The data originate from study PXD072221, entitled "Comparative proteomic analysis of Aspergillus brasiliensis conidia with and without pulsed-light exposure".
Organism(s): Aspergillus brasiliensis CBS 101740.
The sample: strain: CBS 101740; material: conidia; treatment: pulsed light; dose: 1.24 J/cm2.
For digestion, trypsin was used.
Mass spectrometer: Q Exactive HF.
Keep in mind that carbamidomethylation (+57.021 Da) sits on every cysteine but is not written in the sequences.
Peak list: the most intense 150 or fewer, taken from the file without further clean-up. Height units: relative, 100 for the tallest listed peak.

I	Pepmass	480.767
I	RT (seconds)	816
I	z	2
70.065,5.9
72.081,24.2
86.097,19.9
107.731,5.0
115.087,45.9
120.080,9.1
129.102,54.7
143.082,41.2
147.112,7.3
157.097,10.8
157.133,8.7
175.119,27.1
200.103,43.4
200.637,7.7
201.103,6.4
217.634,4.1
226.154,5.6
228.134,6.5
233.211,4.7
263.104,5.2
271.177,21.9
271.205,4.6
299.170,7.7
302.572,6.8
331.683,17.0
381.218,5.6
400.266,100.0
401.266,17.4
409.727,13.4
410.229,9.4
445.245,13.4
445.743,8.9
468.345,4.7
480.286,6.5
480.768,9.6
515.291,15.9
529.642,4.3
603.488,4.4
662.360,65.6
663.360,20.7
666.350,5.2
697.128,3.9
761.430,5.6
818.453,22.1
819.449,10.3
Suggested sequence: AAGVFDPKR
Certainty: very high
Other contenders: none found
Theoretical neutral mass: 959.5189 Da
Share of listed intensity explained: 86%
Backbone bonds with an ion: 7 of 8
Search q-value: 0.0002
Matched peaks: imm(P) at 70.065; imm(V) at 72.081; a(2) at 115.087; imm(F) at 120.080; internal GV-28 at 129.102; b(2) at 143.082; internal GV at 157.097; y(1) at 175.119; b(3) at 200.103; b(3)+i at 201.103; internal PK at 226.154; internal AGV at 228.134; internal FD at 263.104; a(4) at 271.177; b(4) at 299.170; y(5)^2 at 331.683; y(6)^2 at 381.218; y(3) at 400.266; y(3)+i at 401.266; y(7)^2 at 409.727; y(7)^2+i at 410.229; y(8)^2 at 445.245; y(8)^2+i at 445.743; parent^2 at 480.768; y(4) at 515.291; y(5) at 662.360; y(5)+i at 663.360; y(6) at 761.430; y(7) at 818.453